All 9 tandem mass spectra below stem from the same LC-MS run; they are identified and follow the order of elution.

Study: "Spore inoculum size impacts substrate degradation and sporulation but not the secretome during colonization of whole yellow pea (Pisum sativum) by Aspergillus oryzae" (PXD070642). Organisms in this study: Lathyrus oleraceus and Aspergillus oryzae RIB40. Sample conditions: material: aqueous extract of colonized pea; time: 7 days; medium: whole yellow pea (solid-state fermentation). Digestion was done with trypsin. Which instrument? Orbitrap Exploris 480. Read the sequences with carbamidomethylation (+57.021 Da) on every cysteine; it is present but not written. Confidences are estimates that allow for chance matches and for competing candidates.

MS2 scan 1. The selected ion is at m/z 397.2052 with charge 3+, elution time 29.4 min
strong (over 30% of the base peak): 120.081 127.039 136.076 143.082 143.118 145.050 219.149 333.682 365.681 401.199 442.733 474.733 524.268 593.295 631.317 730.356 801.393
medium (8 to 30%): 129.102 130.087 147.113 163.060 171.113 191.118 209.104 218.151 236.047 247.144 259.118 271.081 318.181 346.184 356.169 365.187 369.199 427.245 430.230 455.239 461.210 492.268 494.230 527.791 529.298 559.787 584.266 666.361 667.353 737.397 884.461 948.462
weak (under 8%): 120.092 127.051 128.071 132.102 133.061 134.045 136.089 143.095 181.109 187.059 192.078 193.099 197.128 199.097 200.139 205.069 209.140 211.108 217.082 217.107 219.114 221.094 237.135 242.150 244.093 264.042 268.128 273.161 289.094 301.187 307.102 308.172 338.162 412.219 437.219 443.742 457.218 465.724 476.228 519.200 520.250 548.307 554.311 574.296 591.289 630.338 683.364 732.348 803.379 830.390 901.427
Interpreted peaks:
147.113 → y1
218.151 → y2
365.187 → y3
494.230 → y4
593.295 → y5
730.356 → y6
365.681 → y6(2+)
801.393 → y7
401.199 → y7(2+)
948.462 → y8
474.733 → y8(2+)
524.268 → y9(2+)
559.787 → y10(2+)
143.082 → b2
242.150 → b3
129.102 → y1-18
130.087 → y1-17
200.139 → y2-18
301.187 → y3-64
430.230 → y4-64
529.298 → y5-64
666.361 → y6-64
333.682 → y6-64(2+)
737.397 → y7-64
369.199 → y7-64(2+)
884.461 → y8-64
442.733 → y8-64(2+)
465.724 → y8-18(2+)
492.268 → y9-64(2+)
527.791 → y10-64(2+)
143.118 → internal AV-28
171.113 → internal AV
181.109 → internal AH-28
191.118 → internal FA-28
209.104 → internal AH
209.140 → internal HV-28
219.114 → internal FA
219.149 → internal VF-28
237.135 → internal HV
247.144 → internal VF
308.172 → internal AHV
318.181 → internal AVF
356.169 → internal FAH
455.239 → internal VFAH
120.081 → imm. F
Best candidate: AAVFAHVEM(+15.99)AK
How sure: 0.99

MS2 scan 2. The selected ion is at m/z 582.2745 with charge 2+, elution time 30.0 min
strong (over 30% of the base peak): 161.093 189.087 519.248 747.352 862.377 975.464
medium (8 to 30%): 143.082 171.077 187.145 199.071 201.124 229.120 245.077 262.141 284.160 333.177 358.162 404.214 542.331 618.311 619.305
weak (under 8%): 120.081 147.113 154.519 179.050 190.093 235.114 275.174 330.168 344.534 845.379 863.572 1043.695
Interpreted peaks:
147.113 → y1
262.141 → y2
333.177 → y3
404.214 → y4
618.311 → y6
747.352 → y7
862.377 → y8
975.464 → y9
189.087 → b2
171.077 → b2-18
284.160 → b3-18
161.093 → a2
143.082 → internal AA
201.124 → internal LD-28
229.120 → internal LD
245.077 → internal DE
330.168 → internal TLD
358.162 → internal LDE
Best candidate: STLDEVDAADK
How sure: 0.99

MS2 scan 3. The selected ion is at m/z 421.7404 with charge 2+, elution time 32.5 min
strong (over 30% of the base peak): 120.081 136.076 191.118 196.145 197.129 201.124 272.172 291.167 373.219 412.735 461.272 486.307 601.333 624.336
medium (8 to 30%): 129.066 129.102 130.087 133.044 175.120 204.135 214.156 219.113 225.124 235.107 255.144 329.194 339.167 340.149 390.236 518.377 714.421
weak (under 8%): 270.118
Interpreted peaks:
175.120 → y1
272.172 → y2
373.219 → y3
486.307 → y4
601.333 → y5
714.421 → y6
255.144 → y2-17
225.124 → b2-17
339.167 → b3-18
340.149 → b3-17
214.156 → a2
412.735 → precursor-18(2+)
Best candidate: QIDITPR
How sure: 0.99

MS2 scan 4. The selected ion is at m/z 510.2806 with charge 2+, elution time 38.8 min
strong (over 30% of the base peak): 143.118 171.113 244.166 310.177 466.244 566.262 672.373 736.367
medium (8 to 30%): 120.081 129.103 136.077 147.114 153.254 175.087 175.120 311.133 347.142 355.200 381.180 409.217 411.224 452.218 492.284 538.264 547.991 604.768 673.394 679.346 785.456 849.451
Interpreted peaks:
147.114 → y1
381.180 → y3
452.218 → y4
566.262 → y5
679.346 → y6
736.367 → y7
849.451 → y8
171.113 → b2
129.103 → y1-18
672.373 → y7-64
785.456 → y8-64
143.118 → a2
Best candidate: GIIGINAM(+15.99)SK
How sure: 0.99

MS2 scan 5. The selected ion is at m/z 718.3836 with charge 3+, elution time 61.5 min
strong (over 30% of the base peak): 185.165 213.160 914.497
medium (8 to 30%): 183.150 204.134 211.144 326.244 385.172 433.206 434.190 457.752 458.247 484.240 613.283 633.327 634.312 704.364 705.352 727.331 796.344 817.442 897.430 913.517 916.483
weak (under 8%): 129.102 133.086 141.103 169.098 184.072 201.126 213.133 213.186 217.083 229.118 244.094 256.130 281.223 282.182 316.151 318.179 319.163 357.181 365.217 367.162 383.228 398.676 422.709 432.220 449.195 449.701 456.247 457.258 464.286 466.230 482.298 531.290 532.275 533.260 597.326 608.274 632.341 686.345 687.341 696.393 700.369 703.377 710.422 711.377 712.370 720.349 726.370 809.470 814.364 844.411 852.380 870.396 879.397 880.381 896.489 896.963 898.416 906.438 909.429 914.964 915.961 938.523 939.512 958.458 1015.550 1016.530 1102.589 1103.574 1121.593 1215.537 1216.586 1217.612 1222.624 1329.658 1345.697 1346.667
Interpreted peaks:
204.134 → y2
318.179 → y3
432.220 → y4
531.290 → y5
632.341 → y6
703.377 → y7
913.517 → y9
457.258 → y9(2+)
213.160 → b2
326.244 → b3
710.422 → b7
809.470 → b8
938.523 → b9
129.102 → y1-18
686.345 → y7-17
896.489 → y9-17
1121.593 → b11-18
1222.624 → b12-18
185.165 → a2
712.370 → precursor-18(3+)
256.130 → internal PAS
282.182 → internal IPA
316.151 → internal SEV
383.228 → internal TPLA
385.172 → internal PASE
482.298 → internal PLATV
484.240 → internal PASEV
613.283 → internal PASEVE
Best candidate: VLIPASEVENSTPLATVNNGK
How sure: 0.99
Likely also present: LVIDGMALQPCNPNCVQAR, charge 3, m/z 719.35; its peaks: b7 700.369, y7 844.411, y8 958.458, y10 1215.537

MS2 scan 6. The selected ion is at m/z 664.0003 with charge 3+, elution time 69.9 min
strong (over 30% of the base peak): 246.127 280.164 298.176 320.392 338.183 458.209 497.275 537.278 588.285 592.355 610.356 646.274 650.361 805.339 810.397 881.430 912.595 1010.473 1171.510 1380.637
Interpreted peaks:
338.183 → y2
537.278 → y4
650.361 → y5
810.397 → y6
881.430 → y7
1010.473 → y8
1380.637 → y11
497.275 → b5
610.356 → b6
280.164 → internal PSL-18
298.176 → internal PSL
Best candidate: QAPSLIPLCEACIAQYR
How sure: 0.99

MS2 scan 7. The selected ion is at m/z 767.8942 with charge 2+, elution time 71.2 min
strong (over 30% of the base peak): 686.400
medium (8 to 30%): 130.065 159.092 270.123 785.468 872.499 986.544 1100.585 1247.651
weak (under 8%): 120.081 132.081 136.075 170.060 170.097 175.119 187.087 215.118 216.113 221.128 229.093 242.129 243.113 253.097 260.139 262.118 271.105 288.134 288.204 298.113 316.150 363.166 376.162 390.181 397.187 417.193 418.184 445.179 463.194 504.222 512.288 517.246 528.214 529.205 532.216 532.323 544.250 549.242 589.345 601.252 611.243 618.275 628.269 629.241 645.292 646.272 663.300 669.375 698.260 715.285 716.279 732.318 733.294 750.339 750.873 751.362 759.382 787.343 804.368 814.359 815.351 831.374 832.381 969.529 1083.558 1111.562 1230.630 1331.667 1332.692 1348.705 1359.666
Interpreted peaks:
175.119 → y1
288.204 → y2
532.323 → y4
589.345 → y5
686.400 → y6
785.468 → y7
872.499 → y8
986.544 → y9
1100.585 → y10
1247.651 → y11
1348.705 → y12
288.134 → b2
549.242 → b4
669.375 → y6-17
1083.558 → y10-17
1230.630 → y11-17
1331.667 → y12-17
270.123 → b2-18
417.193 → b3-18
532.216 → b4-17
732.318 → b6-18
733.294 → b6-17
831.374 → b7-18
260.139 → a2
759.382 → precursor-17(2+)
229.093 → internal NN
262.118 → internal FN
363.166 → internal TFN
376.162 → internal FNN
463.194 → internal FNNS
512.288 → internal PGPFI
120.081 → imm. F
159.092 → imm. W
Best candidate: WTFNNSVPGPFIR
How sure: 0.99

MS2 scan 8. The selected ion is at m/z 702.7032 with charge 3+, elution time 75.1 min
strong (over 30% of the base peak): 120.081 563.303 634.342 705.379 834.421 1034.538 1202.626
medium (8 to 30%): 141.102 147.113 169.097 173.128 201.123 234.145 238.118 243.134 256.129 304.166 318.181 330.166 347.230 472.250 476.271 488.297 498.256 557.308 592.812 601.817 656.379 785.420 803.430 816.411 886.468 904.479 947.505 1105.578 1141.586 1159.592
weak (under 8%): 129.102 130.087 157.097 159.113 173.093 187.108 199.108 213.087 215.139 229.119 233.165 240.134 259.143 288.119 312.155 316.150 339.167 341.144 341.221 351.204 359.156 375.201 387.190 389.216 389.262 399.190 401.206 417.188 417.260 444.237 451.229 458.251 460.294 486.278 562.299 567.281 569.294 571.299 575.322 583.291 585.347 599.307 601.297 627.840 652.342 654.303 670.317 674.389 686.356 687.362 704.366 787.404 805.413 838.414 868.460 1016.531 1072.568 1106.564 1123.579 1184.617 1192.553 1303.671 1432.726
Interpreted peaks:
147.113 → y1
234.145 → y2
347.230 → y3
476.271 → y4
563.303 → y5
634.342 → y6
705.379 → y7
834.421 → y8
947.505 → y9
1034.538 → y10
1105.578 → y11
1202.626 → y12
601.817 → y12(2+)
1303.671 → y13
652.342 → y13(2+)
1432.726 → y14
157.097 → b2
304.166 → b3
575.322 → b6
674.389 → b7
803.430 → b8
904.479 → b9
1072.568 → b11
1159.592 → b12
130.087 → y1-17
687.362 → y7-18
816.411 → y8-18
1016.531 → y10-18
1184.617 → y12-18
592.812 → y12-18(2+)
557.308 → b6-18
656.379 → b7-18
785.420 → b8-18
886.468 → b9-18
1141.586 → b12-18
129.102 → a2
141.102 → internal PA-28
159.113 → internal SV-28
169.097 → internal PA
173.128 → internal SI-28
187.108 → internal SV
199.108 → internal TP
201.123 → internal SI
215.139 → internal IE-28
229.119 → internal VE
238.118 → internal PAS-18
243.134 → internal IE
256.129 → internal PAS
288.119 → internal ASE
312.155 → internal VET-18
316.150 → internal SVE
318.181 → internal GFL
330.166 → internal VET
359.156 → internal EAAS
387.190 → internal ASVE
389.216 → internal GFLA
399.190 → internal ETPA
401.206 → internal ASIE
498.256 → internal PASIE
569.294 → internal PASIEA
120.081 → imm. F
Best candidate: VGFLASVETPASIEAASELSK
How sure: 0.99

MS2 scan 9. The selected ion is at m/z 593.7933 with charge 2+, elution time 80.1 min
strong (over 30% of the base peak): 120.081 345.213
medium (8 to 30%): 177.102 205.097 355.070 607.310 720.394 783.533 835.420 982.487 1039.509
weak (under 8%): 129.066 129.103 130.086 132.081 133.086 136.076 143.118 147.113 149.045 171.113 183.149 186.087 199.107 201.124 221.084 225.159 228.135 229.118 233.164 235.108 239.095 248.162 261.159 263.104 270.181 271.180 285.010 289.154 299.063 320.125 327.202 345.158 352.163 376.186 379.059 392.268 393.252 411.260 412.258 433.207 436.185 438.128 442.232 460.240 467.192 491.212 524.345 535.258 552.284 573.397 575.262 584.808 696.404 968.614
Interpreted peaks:
147.113 → y1
248.162 → y2
345.213 → y3
460.240 → y4
607.310 → y5
720.394 → y6
835.420 → y7
982.487 → y8
1039.509 → y9
205.097 → b2
352.163 → b3
467.192 → b4
129.103 → y1-18
130.086 → y1-17
327.202 → y3-18
442.232 → y4-18
177.102 → a2
171.113 → internal PT-28
199.107 → internal PT
201.124 → internal DL-28
229.118 → internal DL
233.164 → internal LF-28
235.108 → internal FD-28
261.159 → internal LF
263.104 → internal FD
320.125 → internal GFD
376.186 → internal FDL
433.207 → internal GFDL
491.212 → internal DLFD
120.081 → imm. F
Best candidate: FGFDLFDPTK
How sure: 0.99